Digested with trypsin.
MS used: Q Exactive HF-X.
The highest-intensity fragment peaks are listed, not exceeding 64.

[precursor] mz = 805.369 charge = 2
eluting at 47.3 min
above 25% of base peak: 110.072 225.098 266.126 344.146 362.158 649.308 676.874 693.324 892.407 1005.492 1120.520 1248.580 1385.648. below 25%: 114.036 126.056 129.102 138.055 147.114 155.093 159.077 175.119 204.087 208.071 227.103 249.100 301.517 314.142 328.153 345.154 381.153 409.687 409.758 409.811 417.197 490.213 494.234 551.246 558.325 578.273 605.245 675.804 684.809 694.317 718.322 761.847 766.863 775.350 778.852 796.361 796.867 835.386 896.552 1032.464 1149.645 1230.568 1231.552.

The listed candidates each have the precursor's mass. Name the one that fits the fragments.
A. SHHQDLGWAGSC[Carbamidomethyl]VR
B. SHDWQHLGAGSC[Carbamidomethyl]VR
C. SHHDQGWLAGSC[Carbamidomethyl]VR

Choose A, SHHQDLGWAGSC[Carbamidomethyl]VR. Matching the b and y ions to the spectrum gives 18 for A, 9 for B and 13 for C.

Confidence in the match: 0.99
Interpreted peaks: y12++ (693.324), y11 (1248.580), y10 (1120.520), b2 (225.098), b3-H2O (344.146), y8 (892.407), y9 (1005.492), immonium H (110.072), b3 (362.158), y12 (1385.648), int(HQ) (266.126), y6 (649.308), y1 (175.119), y5 (578.273), y11-NH3 (1231.552), int(HQD) (381.153), b4 (490.213), int(HQDL) (494.234), b5 (605.245), y7 (835.386), parent-H2O++ iso1 (796.867), y13++ (761.847), b9 (1032.464), b6 (718.322), b7 (775.350), parent-H2O++ (796.361), y11-H2O (1230.568), y12-NH3++ (684.809), y7-NH3++ (409.687)